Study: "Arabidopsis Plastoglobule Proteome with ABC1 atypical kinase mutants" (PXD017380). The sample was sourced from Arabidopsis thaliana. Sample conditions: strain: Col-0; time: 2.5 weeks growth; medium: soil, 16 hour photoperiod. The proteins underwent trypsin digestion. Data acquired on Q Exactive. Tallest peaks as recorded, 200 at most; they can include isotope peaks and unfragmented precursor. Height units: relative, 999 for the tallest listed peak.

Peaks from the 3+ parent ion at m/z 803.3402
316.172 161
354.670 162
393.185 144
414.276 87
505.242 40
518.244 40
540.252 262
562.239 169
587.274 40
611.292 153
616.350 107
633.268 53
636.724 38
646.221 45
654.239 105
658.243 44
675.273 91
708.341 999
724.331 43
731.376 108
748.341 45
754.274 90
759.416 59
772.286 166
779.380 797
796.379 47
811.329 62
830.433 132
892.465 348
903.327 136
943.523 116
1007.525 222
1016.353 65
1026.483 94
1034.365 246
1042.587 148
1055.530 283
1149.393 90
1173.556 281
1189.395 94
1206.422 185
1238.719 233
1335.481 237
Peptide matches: {"QYNLDNMMDGFYIAPAFMDK, carrying an aluminium ion in place of three protons (+23.958 Da) at an undetermined site": "90%"}
Observed mass: 2406.999 Da
Ions assigned:
ion	m/z
y3	393.185
y4	540.252
y5	611.292
y6	708.341
y6^2	354.670
y7	779.380
y8	892.465
y9	1055.530
b5	658.243
b6	772.286
b7	903.327
b8	1034.365
b9	1149.393
b10	1206.422
b6-H2O	754.274
b8-H2O	1016.353
b10-NH3	1189.395
b11-H2O	1335.481
internal-PAFMD	562.239